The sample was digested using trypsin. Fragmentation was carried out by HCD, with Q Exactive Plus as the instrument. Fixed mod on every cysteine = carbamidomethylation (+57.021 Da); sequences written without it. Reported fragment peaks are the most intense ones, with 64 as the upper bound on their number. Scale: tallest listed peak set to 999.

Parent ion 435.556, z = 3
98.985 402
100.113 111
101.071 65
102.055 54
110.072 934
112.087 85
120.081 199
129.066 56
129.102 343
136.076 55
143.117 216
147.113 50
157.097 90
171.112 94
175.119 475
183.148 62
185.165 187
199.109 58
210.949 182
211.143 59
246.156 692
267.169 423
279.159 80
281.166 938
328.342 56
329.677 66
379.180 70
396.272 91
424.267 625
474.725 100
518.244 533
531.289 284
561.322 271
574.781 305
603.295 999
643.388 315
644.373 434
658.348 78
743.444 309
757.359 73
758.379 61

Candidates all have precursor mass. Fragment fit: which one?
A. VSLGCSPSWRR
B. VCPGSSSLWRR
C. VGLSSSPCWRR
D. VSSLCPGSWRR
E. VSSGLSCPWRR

C - VGLSSSPCWRR.

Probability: 99%
Annotated peaks:
  112.087 imm R-NH3
  129.102 a2
  157.097 b2
  175.119 y1
  379.180 y5-NH3++
  474.725 y7++
  518.244 y8++
  574.781 y9++
  603.295 y10++
  757.359 y5-NH3
Likely interfering peptide: RVPAHVLGLDAR [z=3] - y2 246.156, b4 424.267, y5 531.289, b5 561.322, y6 644.373, y7 743.444